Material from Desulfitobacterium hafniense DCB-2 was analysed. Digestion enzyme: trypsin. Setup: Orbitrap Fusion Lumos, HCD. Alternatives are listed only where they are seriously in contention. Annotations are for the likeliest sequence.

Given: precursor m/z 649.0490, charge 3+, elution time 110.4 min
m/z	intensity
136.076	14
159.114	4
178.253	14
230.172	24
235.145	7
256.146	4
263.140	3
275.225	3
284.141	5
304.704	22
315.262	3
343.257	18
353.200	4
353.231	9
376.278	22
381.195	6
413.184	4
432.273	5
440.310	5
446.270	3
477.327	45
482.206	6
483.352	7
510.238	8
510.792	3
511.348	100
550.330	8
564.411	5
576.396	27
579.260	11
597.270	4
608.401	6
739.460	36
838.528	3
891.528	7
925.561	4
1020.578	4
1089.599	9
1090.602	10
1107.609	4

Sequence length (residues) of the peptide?
Residues: 13.

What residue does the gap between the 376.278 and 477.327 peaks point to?
The spacing comes out at 101.049. That corresponds to threonine (T), residue mass 101.048.

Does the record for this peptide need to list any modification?
Yes. Modification entry: a TMT 6/10/11-plex tag on the N-terminus and a TMT 6/10/11-plex tag on K13.

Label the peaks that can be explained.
{"b3": 511.348, "y2": 477.327, "y4": 739.460, "y3": 576.396, "cleaved tag": 230.172, "y1": 376.278, "b1": 343.257, "Imm-Y": 136.076, "b8-H2O+i": 1090.602, "b8-H2O": 1089.599, "internal PPWE": 510.238, "a3": 483.352, "internal VY-CO": 235.145, "b6": 891.528, "internal PPW": 381.195, "b4": 608.401, "b2": 440.310, "internal PW": 284.141, "internal PWE": 413.184, "b8": 1107.609, "y6": 925.561, "b7": 1020.578, "internal PPWES": 597.270, "internal PW-CO": 256.146, "y5": 838.528, "a1": 315.262, "internal VY": 263.140}

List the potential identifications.
[TMT6plex]-LPAPPWESVYVTK[TMT6plex]
Est. probability: 99%
Not ruled out: nothing close

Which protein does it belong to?
Cytoplasmic chaperone TorD family protein (Dhaf_2340, B8FTD7), residues 97 to 109.

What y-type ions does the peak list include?
y1, y2, y3, y4, y5 and y6.

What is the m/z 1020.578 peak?
What appears at m/z 1020.578 is b7, namely the first 7 residues (LPAPPWE), charge 1+.